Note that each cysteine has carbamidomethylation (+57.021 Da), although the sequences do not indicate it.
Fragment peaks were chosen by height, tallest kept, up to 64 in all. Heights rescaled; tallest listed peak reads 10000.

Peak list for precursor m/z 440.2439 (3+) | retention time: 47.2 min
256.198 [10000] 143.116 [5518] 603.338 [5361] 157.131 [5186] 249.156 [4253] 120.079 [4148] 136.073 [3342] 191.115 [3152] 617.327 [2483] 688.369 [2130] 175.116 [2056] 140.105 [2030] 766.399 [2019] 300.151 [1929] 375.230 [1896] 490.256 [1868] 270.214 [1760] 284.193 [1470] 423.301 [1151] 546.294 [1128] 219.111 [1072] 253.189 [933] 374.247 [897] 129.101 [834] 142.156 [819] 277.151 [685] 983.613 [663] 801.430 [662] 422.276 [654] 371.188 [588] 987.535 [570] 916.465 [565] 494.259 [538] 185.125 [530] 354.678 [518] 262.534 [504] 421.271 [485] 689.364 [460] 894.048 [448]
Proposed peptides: {"AFLADLAAGDAKR": "99%"}
Modifications: none; Theoretical neutral mass: 1317.7041 Da; Share of listed intensity explained: 27%; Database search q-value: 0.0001; Order not shown by the fragments: A1-F2, D5-L6, G9-D10, A11-K12
Explained peaks: F immonium = 120.08, a2 = 191.12, y6 = 617.33, y7 = 688.37, y1 = 175.12, internal LAD = 300.15, y5 = 546.29, b2 = 219.11, y3 = 374.25, internal ADLA = 371.19, y9 = 916.47, y10++ = 494.26

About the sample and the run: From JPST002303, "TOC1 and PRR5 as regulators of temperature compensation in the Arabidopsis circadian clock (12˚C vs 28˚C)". Taxonomy: Arabidopsis thaliana. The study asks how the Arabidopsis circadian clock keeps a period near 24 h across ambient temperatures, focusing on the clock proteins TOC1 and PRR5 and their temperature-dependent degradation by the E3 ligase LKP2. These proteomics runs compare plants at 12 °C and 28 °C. The peptides come from proteins digested with trypsin. Which instrument and fragmentation? Orbitrap Exploris 480 and HCD.